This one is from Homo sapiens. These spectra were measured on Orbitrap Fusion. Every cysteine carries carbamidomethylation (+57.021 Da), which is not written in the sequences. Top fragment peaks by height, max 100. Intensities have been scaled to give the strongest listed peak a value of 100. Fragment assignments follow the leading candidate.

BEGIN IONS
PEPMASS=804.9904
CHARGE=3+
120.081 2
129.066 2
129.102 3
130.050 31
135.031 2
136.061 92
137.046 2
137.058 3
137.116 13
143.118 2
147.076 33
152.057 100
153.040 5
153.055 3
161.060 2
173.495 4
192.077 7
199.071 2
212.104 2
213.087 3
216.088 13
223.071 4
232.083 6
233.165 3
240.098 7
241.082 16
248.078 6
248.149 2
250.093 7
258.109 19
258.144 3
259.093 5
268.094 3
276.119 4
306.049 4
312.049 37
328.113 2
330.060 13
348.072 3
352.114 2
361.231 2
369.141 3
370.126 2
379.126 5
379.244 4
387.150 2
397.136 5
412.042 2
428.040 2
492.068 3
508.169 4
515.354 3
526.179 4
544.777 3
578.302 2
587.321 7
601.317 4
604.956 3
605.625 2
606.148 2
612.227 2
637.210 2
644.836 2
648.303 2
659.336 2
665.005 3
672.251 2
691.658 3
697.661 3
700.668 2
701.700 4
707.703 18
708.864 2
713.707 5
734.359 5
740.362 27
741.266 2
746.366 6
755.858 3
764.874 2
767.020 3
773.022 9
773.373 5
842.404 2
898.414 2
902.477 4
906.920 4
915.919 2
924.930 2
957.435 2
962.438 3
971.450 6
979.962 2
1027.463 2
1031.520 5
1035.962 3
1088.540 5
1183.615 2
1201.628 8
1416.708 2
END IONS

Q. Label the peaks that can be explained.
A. [(147.076, "y1"), (276.119, "y2"), (379.244, "b3"), (515.354, "b4"), (902.477, "b7"), (1031.520, "b8"), (1088.540, "b9"), (544.777, "b9(2+)"), (1201.628, "b10"), (601.317, "b10(2+)"), (644.836, "b11(2+)"), (1416.708, "b12"), (708.864, "b12(2+)"), (773.373, "b13(2+)"), (129.066, "y1-H2O"), (130.050, "y1-NH3"), (258.109, "y2-H2O"), (259.093, "y2-NH3"), (387.150, "y3-H2O"), (361.231, "b3-H2O"), (1183.615, "b10-H2O"), (764.874, "b13-NH3(2+)"), (258.144, "GIS internal")]

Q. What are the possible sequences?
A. K(+8.01)LEK(+8.01)EEEEGISQES(+79.97)S(+79.97)EEEQ [firm]